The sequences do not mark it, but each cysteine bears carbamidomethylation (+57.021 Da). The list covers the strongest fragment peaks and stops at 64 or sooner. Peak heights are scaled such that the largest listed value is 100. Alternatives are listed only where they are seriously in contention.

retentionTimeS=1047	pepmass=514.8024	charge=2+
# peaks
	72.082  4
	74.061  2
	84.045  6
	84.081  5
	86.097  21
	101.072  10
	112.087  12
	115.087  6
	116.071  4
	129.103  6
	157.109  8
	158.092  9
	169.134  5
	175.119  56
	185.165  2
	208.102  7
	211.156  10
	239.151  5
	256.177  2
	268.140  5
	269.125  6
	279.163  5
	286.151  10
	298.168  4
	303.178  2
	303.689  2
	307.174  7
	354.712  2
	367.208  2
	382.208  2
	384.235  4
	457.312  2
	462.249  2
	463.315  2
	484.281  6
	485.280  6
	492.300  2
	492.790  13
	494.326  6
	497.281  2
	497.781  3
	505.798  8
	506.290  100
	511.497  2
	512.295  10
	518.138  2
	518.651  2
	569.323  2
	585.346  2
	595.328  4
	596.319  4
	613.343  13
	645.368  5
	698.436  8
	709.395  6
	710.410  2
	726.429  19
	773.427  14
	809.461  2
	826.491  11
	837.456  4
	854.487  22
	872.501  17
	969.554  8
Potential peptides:
#1 RVQQTLQR (very strong)
Matched intensity: 76%
Stretches of unproven order: none
Peak assignments:
  506.290 p-NH3^2
  175.119 y1
  854.487 b7
  86.097 immonium L/I
  726.429 b6
  872.501 y7
  773.427 y6
  613.343 b5
  112.087 immonium R-NH3
  826.491 a7
  101.072 immonium Q
  286.151 y2-NH3
  512.295 b4
  158.092 y1-NH3
  157.109 y1-H2O
  505.798 p-H2O^2
  698.436 a6
  307.174 b5^2
  84.045 immonium Q-NH3
  709.395 b6-NH3
  239.151 b2-NH3
  645.368 y5
  595.328 b5-H2O
  72.082 immonium V
  384.235 b3
  596.319 b5-NH3
  298.168 b5-H2O^2
  837.456 b7-NH3
  585.346 a5
  354.712 b6-H2O^2
  303.178 y2
  367.208 b3-NH3
  74.061 immonium T
  256.177 b2

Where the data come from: The sample was prepared from Burkholderia sp. H5.7(2011). Sample conditions: strain: SRS-46; genome: SAMN08567954; material: cells; treatment: untreated (no uranium); dose: 0 µM uranium; time: 1 day; medium: 4 M medium with 0.04% yeast extract. The peptides come from proteins digested with trypsin. Run on Q Exactive.